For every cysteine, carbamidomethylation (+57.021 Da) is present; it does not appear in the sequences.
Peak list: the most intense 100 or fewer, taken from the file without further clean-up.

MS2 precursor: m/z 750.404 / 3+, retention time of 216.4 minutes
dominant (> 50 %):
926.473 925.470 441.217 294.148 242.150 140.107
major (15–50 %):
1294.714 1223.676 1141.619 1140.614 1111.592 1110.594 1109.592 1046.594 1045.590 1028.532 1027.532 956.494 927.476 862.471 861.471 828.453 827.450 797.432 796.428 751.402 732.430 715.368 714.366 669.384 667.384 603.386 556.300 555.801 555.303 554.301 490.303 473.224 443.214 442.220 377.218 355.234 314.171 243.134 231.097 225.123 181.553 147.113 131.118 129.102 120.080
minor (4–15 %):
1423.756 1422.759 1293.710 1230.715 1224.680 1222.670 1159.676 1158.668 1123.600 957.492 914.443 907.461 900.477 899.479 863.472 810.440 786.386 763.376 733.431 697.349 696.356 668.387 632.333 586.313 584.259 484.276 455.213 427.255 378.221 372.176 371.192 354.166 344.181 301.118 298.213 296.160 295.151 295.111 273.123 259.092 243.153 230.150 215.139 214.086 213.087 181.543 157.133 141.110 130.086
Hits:
* LQLETEIEALK[+56.0262]EELLFM[+15.9949]K (90%)
Modifications: propionylation on K11 and oxidation on M17
Explained intensity: 79%
Bond coverage: 15 of 17
Protein match: Keratin, type I cytoskeletal 18 (KRT18, P05783)
Protein's organism: Homo sapiens
Order not shown by the fragments: L1-Q2, T5-E6
Ions assigned: 441.217 (y3), 242.150 (b2), 926.473 (y7 iso1), 294.148 (y2), 925.470 (y7), 554.301 (y4), 1110.594 (y8 iso1), 1109.592 (y8), 1027.532 (b9), 314.171 (int K[+56.0262]E), 555.303 (y4 iso1), 442.220 (y3 iso1), 796.428 (y6), 377.218 (y3-CH4SO), 861.471 (y7-CH4SO), 1028.532 (b9 iso1), 714.366 (b6), 862.471 (y7-CH4SO iso1), 1140.614 (b10), 443.214 (int K[+56.0262]EE), 797.432 (y6 iso1), 667.384 (y5), 1141.619 (b10 iso1), 120.080 (Imm-F), 243.134 (int LE), 556.300 (int LK[+56.0262]EE), 1046.594 (y8-CH4SO iso1), 827.450 (b7), 147.113 (y1), 225.123 (b2-NH3), 1045.590 (y8-CH4SO), 490.303 (y4-CH4SO), 828.453 (b7 iso1), 715.368 (b6 iso1), 355.234 (b3), 129.102 (y1-H2O), 927.476 (y7 iso2), 473.224 (int LETE), 231.097 (int ET), 603.386 (y5-CH4SO), 732.430 (y6-CH4SO), 956.494 (b8), 1111.592 (y8 iso2), 298.213 (int LK[+56.0262]), 230.150 (y2-CH4SO), 484.276 (b4), 372.176 (int EIE), 668.387 (y5 iso1), 1158.668 (y9-CH4SO), 354.166 (int EIE-H2O), 296.160 (int K[+56.0262]E-H2O), 1423.756 (y11 iso1), 1159.676 (y9-CH4SO iso1), 957.492 (b8 iso1), 907.461 (y7-H2O), 696.356 (b6-H2O), 371.192 (int QLE), 215.139 (int LE-CO), 344.181 (int LET), 1422.759 (y11), 427.255 (int LK[+56.0262]E), 632.333 (y15^3), 259.092 (int EE), 1222.670 (y9), 243.153 (b2 iso1), 378.221 (y3-CH4SO iso1), 130.086 (y1-NH3), 863.472 (y7-CH4SO iso2), 295.111 (int FM[+15.9949]), 295.151 (y2 iso1), 1293.710 (y10), 733.431 (y6-CH4SO iso1), 213.087 (int ET-H2O)

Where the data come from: Species listed for the study: Escherichia coli and Homo sapiens. The sample: strain: A549; material: cells; treatment: 4% formaldehyde fixation; dose: 1 mM labeling reagent; time: 30 min labeling; medium: Ham's F-12K with 10% FBS. Digestion enzyme: trypsin. Instrument: Orbitrap Eclipse (fragmentation by HCD).